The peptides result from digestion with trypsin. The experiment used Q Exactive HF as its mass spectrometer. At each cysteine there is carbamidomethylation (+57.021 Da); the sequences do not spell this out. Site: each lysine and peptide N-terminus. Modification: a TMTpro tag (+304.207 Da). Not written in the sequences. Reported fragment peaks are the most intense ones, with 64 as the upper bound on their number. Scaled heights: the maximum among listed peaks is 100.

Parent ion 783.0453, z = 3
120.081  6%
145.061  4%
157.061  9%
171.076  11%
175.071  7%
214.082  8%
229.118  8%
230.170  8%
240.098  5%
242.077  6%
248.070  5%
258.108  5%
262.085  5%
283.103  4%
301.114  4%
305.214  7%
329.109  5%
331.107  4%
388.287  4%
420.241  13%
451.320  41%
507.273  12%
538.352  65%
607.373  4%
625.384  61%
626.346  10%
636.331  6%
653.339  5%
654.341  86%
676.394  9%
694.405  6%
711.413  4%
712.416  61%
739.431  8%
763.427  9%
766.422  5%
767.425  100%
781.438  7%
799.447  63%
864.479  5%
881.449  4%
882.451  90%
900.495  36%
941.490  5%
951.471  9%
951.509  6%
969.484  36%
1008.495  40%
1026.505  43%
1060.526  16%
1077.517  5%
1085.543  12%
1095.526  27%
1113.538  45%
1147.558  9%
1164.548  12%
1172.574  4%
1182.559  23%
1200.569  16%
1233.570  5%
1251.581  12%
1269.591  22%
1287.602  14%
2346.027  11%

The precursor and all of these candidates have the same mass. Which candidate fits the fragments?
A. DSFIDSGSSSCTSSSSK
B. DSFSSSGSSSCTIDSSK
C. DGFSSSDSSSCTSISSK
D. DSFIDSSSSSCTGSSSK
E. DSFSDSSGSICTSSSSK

Choice A (DSFIDSGSSSCTSSSSK).

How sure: high
Ions assigned:
- y1+, 451.320
- y2+, 538.352
- y3+, 625.384
- y4+, 712.416
- y5+, 799.447
- y6+, 900.495
- y7+, 1060.526
- y8+, 1147.558
- b1+, 420.241
- b2+, 507.273
- b3+, 654.341
- b4+, 767.425
- b5+, 882.451
- b6+, 969.484
- b7+, 1026.505
- b8+, 1113.538
- b9+, 1200.569
- b10+, 1287.602
- y3-H2O+, 607.373
- y4-H2O+, 694.405
- y5-H2O+, 781.438
- b3-H2O+, 636.331
- b6-H2O+, 951.471
- b7-H2O+, 1008.495
- b8-H2O+, 1095.526
- b9-H2O+, 1182.559
- b10-H2O+, 1269.591
- a3+, 626.346
- a4+, 739.431
- a6+, 941.490
- a8+, 1085.543
- a9+, 1172.574
- int(SG), 145.061
- int(SS-H2O), 157.061
- int(SS), 175.071
- int(ID), 229.118
- int(SC), 248.070
- int(CT), 262.085
- Imm-F, 120.081
- intact tag, 305.214